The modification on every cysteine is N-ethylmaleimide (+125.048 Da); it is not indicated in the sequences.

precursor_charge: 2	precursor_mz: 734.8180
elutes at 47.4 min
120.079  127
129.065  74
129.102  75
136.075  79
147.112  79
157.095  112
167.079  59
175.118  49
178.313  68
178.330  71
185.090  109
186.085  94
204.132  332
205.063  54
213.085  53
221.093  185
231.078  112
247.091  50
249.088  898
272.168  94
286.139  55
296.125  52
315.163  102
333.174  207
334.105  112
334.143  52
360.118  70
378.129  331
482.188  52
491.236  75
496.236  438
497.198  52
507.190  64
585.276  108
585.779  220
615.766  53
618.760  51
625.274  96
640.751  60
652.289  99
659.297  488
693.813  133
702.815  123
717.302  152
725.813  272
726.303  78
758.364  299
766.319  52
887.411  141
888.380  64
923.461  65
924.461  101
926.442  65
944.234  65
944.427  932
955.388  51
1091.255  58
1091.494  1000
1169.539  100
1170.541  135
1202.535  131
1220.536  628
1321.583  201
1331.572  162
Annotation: y1+ +K (147.112), y2+ +G (204.132), y3+ +E (333.174), y4+ +Y (496.236), y5+ +Y (659.297), y6+ +V (758.364), y7+ +E (887.411), y8+ +G (944.427), y9+ +F (1091.494), y10+ +E (1220.536), y11+ +T (1321.583), b2+ +M[+15.9949]T (249.088), b3+ +E (378.129), y1-H2O+ (129.102), y3-H2O+ (315.163), y10-H2O+ (1202.535), y11-H2O++ (652.289), b2-CH4SO+ (185.090), b2-H2O+ (231.078), b3-H2O+ (360.118), b4-H2O+ (507.190), a2+ (221.093), prec-CH4SO++ (702.815), prec-H2O++ (725.813), prec-NH3++ (726.303), GEV internal (286.139), immonium F (120.079), immonium Y (136.075)
Proposed sequence: M[+15.9949]TEFGEVYYEGK (confidence 99%)
Chemical formula: C66H93N13O23S
Calculated mass: 1467.6228 Da
Matched intensity: 72%
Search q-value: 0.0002
Residues the ladder does not order: none

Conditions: Organisms in this study: Yarrowia lipolytica and Rhodotorula toruloides. Sample conditions: strain: IFO0880; material: cells; method: label-free data-dependent acquisition, Orbitrap Fusion Lumos. Digestion protease: trypsin. MS/MS fragmentation: HCD.